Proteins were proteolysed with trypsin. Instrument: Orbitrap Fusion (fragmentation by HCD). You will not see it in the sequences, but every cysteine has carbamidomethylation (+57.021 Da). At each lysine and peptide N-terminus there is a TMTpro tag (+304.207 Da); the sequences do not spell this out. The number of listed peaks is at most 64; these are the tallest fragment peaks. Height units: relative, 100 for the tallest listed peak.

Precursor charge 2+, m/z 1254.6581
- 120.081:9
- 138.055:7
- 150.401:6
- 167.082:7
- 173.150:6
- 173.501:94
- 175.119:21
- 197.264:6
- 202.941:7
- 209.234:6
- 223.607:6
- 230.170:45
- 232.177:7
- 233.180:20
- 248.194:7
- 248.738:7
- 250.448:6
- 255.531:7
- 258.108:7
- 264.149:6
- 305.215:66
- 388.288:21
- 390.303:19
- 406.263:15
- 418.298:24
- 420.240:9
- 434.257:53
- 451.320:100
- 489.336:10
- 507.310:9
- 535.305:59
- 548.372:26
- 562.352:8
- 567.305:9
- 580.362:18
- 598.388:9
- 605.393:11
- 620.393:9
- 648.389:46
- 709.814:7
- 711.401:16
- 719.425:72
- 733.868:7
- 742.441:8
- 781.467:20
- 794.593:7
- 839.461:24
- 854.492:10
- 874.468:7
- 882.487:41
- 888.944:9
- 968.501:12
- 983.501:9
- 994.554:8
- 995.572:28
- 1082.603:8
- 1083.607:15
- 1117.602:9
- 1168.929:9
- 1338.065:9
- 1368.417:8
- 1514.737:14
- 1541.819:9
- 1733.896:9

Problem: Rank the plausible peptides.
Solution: ETLAYLSSLEEEGAMEK, 99%

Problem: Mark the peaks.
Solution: 451.32 y_1; 719.43 b_4; 305.22 tag ion; 535.31 b_2; 434.26 b_1; 648.39 b_3; 882.49 b_5; 995.57 b_6; 839.46 y_5; 580.36 y_2; 711.40 y_3; 406.26 a_1; 968.50 y_6; 854.49 a_5; 620.39 a_3; 507.31 a_2; 1082.60 b_7; 562.35 y_2-H2O; 258.11 int. EGA

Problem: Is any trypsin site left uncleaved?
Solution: None were missed.

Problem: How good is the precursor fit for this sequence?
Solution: Error +2.2 ppm vs. calculated m/z 1254.6554.

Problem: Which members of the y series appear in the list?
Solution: y1, y2, y3, y5 and y6.